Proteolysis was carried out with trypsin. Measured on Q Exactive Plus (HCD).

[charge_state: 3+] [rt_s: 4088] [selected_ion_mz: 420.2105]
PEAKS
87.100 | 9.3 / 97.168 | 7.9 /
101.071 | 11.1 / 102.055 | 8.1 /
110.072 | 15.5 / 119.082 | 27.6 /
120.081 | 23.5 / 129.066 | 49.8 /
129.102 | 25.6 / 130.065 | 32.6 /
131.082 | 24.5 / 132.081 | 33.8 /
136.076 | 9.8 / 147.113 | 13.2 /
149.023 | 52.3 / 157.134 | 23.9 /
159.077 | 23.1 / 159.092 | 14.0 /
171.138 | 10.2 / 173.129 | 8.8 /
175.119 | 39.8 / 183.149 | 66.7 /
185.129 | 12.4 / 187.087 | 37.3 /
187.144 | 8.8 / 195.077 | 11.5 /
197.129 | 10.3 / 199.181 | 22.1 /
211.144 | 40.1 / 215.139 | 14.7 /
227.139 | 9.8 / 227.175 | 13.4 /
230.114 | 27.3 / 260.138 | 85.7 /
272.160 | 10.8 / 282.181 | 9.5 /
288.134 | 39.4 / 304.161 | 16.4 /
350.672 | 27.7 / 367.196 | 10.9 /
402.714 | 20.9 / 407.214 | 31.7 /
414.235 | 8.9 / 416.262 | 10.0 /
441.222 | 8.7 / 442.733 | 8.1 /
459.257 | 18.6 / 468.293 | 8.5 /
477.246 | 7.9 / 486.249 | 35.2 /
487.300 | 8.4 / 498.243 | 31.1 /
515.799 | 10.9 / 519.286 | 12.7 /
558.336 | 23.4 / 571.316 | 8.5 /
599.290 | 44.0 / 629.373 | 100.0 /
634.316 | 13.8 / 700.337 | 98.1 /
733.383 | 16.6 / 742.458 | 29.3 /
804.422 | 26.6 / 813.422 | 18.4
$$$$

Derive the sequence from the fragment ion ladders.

At charge 3+, a precursor m/z of 420.2105 gives a neutral mass of 1257.610 Da.

y fragments, read from the C-terminus, starting with one water and one proton (19.018):
y1 175.119: +156.101 = R
y2 304.161: +129.042 = E
y3 441.222: +137.061 = H
y4 498.243: +57.021 = G
y5 599.290: +101.047 = T
y6 700.337: +101.047 = T
y7 813.422: +113.085 = L/I
From the final y ion to the whole peptide (MH+): 445.19 = a stretch that the mass alone does not identify

That gives [gap 445.19]LTTGHER; these steps do not settle the rest. Mass does not tell L from I, so L stands for either.

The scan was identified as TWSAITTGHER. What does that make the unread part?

445.19 Da is TWSA, whose residues add up to 445.196.
Peptide mass: 1257.610 Da (calculated).

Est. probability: 0.99
Fragment assignments:
102.055	E immonium
110.072	H immonium
159.092	W immonium
175.119	y1
260.138	a2
272.160	internal SAI
288.134	b2
304.161	y2
350.672	y6++
407.214	y7++
441.222	y3
442.733	y8++
477.246	y9-H2O++
486.249	y9++
498.243	y4
599.290	y5
700.337	y6
813.422	y7